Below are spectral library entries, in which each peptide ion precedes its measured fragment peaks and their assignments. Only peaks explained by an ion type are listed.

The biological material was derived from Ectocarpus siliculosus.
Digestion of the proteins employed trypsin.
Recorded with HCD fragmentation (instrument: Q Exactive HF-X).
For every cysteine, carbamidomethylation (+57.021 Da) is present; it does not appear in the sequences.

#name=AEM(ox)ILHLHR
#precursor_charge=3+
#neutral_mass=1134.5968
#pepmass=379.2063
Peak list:
84.045 | 0.062 imm. E-H2O
86.097 | 0.310 imm. L/I
102.055 | 0.449 imm. E
110.072 | 0.383 imm. H
158.092 | 0.046 y1-NH3
173.092 | 1.000 a2
175.119 | 0.582 y1
201.087 | 0.344 b2
213.134 | 0.048 y3²⁺
223.154 | 0.060 internal-LH-CO
233.132 | 0.312 internal-M(ox)I-CO
251.151 | 0.102 internal-LH
259.074 | 0.146 internal-EM(ox)-H2O
261.128 | 0.092 internal-M(ox)I
277.086 | 0.138 internal-EM(ox)
281.664 | 0.457 y4²⁺
312.178 | 0.402 y2
338.206 | 0.345 y5²⁺
348.119 | 0.049 b3
357.871 | 0.045 p-CH4SO³⁺
364.232 | 0.055 internal-ILH
372.157 | 0.072 internal-EM(ox)I-H2O
374.211 | 0.097 internal-M(ox)IL
390.166 | 0.059 internal-EM(ox)I
394.748 | 0.220 y6²⁺
425.262 | 0.573 y3
436.267 | 0.297 y7-CH4SO²⁺
468.266 | 0.379 y7²⁺
500.788 | 0.172 y8-CH4SO²⁺
511.266 | 0.040 internal-M(ox)ILH
523.782 | 0.163 y8-H2O²⁺
532.788 | 0.148 y8²⁺
562.321 | 0.719 y4
675.406 | 0.459 y5
788.488 | 0.146 y6
//
ID confidence: 0.99

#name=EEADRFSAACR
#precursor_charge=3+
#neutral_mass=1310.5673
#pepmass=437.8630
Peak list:
102.056 | 0.124 a1
112.087 | 0.065 imm. R-NH3
120.081 | 0.695 imm. F
133.043 | 0.053 imm. C(cam)
158.093 | 0.062 y1-NH3
175.119 | 0.365 y1
207.113 | 0.618 internal-FS-CO
231.097 | 0.114 a2
235.108 | 0.110 internal-FS
241.082 | 0.185 b2-H2O
272.136 | 0.076 internal-DR
292.128 | 0.053 b5-H2O²⁺
318.125 | 0.074 y2-NH3
335.149 | 0.158 y2
406.186 | 0.334 y3
434.215 | 0.190 y7²⁺
477.224 | 0.318 y4
491.729 | 0.260 y8²⁺
527.247 | 1.000 y9²⁺
564.256 | 0.207 y5
582.768 | 0.079 y10-H2O²⁺
583.249 | 0.265 b5-H2O
591.767 | 0.162 y10²⁺
711.321 | 0.072 y6
//
ID confidence: 0.99

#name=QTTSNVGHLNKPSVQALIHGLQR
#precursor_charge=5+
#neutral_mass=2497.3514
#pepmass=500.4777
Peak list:
175.120 | 0.194 y1
305.675 | 0.555 y5²⁺
416.262 | 0.128 y3
426.270 | 0.155 internal-QALI
440.258 | 0.232 y12³⁺
454.276 | 0.116 y8²⁺
473.283 | 1.000 y4
496.877 | 0.230 p-H2O⁵⁺
497.076 | 0.464 p-NH3⁵⁺
497.276 | 0.278 p-NH3⁵⁺ isotope
497.475 | 0.143 p-NH3⁵⁺ 2nd isotope
509.798 | 0.189 y9-NH3²⁺
514.226 | 0.277 b5-H2O
518.312 | 0.149 y9²⁺
604.352 | 0.130 y16³⁺
610.342 | 0.788 y5
623.360 | 0.337 y17³⁺
659.884 | 0.508 y12²⁺
694.396 | 0.114 y19³⁺
723.423 | 0.476 y6
836.513 | 0.174 y7
837.503 | 0.123 y15²⁺
907.548 | 0.217 y8
//
ID confidence: 0.99

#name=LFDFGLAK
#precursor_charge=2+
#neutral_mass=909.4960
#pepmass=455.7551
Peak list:
84.081 | 0.167 imm. K-NH3
86.097 | 1.000 imm. L/I
120.081 | 0.570 imm. F
129.102 | 0.067 y1-H2O
130.086 | 0.036 y1-NH3
147.113 | 0.068 y1
200.139 | 0.028 y2-H2O
218.150 | 0.176 y2
233.165 | 0.422 a2
243.147 | 0.050 b2-H2O
261.160 | 0.054 b2
320.123 | 0.148 internal-DFG
331.234 | 0.032 y3
376.185 | 0.027 b3
388.254 | 0.067 y4
433.206 | 0.055 internal-DFGL
535.325 | 0.125 y5
650.349 | 0.238 y6
797.417 | 0.086 y7
//
ID confidence: 0.99